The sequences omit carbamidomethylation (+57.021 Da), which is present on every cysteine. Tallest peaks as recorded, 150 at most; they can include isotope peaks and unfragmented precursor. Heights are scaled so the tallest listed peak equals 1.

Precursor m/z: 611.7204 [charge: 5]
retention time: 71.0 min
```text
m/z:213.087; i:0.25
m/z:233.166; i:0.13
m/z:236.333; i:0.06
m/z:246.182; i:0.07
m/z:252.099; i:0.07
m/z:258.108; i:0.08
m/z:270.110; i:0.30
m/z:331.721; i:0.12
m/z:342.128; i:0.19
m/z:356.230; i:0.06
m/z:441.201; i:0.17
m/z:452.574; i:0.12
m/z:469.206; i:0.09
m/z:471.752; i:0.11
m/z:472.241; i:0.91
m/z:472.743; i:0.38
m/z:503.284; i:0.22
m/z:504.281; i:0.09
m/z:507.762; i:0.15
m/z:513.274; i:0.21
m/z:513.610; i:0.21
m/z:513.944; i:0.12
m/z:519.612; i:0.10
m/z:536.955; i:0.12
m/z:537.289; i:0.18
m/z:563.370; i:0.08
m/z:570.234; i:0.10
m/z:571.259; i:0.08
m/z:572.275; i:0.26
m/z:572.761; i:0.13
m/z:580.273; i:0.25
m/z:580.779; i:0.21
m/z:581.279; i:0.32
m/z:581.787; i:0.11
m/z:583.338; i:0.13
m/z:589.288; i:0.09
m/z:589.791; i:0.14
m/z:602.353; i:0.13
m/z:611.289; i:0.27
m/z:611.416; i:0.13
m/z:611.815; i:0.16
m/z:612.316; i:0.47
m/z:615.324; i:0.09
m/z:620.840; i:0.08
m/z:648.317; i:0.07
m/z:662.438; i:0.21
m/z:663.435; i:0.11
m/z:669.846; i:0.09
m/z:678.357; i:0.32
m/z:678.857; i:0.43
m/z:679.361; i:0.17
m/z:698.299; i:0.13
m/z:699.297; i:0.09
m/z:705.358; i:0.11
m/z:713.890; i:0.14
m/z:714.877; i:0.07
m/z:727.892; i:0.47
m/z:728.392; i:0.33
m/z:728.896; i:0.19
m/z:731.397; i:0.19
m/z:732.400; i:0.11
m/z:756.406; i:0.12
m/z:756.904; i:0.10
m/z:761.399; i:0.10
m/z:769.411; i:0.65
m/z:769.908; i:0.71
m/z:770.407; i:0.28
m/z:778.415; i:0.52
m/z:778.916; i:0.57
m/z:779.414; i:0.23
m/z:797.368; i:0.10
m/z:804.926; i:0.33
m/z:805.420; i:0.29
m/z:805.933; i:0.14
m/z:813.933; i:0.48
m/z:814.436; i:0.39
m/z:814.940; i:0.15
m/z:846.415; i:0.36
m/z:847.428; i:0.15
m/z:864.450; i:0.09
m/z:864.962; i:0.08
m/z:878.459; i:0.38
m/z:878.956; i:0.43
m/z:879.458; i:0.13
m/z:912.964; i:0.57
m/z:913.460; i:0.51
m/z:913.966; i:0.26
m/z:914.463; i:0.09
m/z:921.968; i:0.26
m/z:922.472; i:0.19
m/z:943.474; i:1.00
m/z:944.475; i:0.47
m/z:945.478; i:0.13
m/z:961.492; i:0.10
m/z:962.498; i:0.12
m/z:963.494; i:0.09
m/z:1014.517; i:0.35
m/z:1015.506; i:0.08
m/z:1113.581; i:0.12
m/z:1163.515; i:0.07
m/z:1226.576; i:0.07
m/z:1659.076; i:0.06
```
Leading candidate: KLAHIVPNHETDVTAESVVAPN[Deamidated]EVEQVK
How sure: 99%
Mods: deamidation on N22 | Elemental formula: C133H216N36O46 | Intensity explained: 71% | Species: Cupriavidus metallidurans | Residues the ladder does not order: K1-I5, P7-T11, E25-Q26, V27-K28
Identified fragments: 943.474 y8+, 472.241 y8++, 769.908 b14-NH3++, 769.411 b14-H2O++, 912.964 b17-H2O++, 778.916 b14++ iso1, 778.415 b14++, 913.460 b17-H2O++ iso1, 813.933 b15++, 727.892 b13++, 944.475 y8+ iso1, 878.956 b16++ iso1, 678.857 b12++ iso1, 814.436 b15++ iso1, 878.459 b16++, 472.743 y8++ iso1, 846.415 y7+, 1014.517 y9+, 728.392 b13++ iso1, 804.926 b15-H2O++, 678.357 b12++, 805.420 b15-H2O++ iso1, 770.407 b14-NH3++ iso1, 921.968 b17++, 913.966 b17-H2O++ iso2, 213.087 int PN[Deamidated], 779.414 b14++ iso2, 503.284 y4+, 662.438 b6+, 922.472 b17++ iso1, 728.896 b13++ iso2, 731.397 y6+, 342.128 int PN[Deamidated]E, 679.361 b12++ iso2, 441.201 int PN[Deamidated]EV, 814.940 b15++ iso2, 507.762 y9++, 945.478 y8+ iso2, 879.458 b16++ iso2, 698.299 int PN[Deamidated]EVEQ, 602.353 y5+, 452.574 b12+++, 962.498 b18-H2O++, 1113.581 y10+, 331.721 b6++, 663.435 b6+ iso1, 732.400 y6+ iso1, 669.846 b12-NH3++, 699.297 int PN[Deamidated]EVEQ iso1, 914.463 b17-H2O++ iso3, 620.840 b11++, 563.370 b5+, 258.108 int EQ, 246.182 y2+, 714.877 y13++, 356.230 y3-H2O+

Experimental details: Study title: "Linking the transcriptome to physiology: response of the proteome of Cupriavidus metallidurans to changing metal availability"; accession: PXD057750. Source organism: Cupriavidus metallidurans CH34. Proteins were proteolysed with trypsin. The peptide ions were fragmented by HCD; the mass spectrometer was Orbitrap Exploris 480.